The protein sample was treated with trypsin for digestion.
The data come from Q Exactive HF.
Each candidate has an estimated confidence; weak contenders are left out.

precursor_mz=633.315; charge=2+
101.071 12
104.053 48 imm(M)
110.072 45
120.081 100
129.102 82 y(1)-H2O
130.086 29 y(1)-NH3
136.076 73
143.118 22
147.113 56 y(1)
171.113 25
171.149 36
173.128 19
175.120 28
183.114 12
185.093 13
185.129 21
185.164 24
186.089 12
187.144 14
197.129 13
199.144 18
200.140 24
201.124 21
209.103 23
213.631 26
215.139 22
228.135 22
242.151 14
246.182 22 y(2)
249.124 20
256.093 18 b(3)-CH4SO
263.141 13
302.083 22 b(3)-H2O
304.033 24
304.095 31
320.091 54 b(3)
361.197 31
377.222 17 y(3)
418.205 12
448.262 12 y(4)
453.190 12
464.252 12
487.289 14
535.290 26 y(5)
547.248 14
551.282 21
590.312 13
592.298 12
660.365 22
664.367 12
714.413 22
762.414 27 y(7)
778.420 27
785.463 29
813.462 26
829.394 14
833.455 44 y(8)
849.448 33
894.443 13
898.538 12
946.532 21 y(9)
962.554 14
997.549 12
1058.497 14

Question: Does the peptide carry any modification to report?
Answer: Yes, the peptide is modified: oxidation on M3.

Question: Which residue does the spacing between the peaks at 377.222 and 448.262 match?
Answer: The spacing comes out at 71.040. That corresponds to alanine (A), residue mass 71.037.

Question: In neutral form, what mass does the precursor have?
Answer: (m/z − 1.00728) × 2 = 1264.615 Da.

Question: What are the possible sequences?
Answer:
1) DGM(+15.99)LANLSAMVK (confidence 99%)

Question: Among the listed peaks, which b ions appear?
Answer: b3.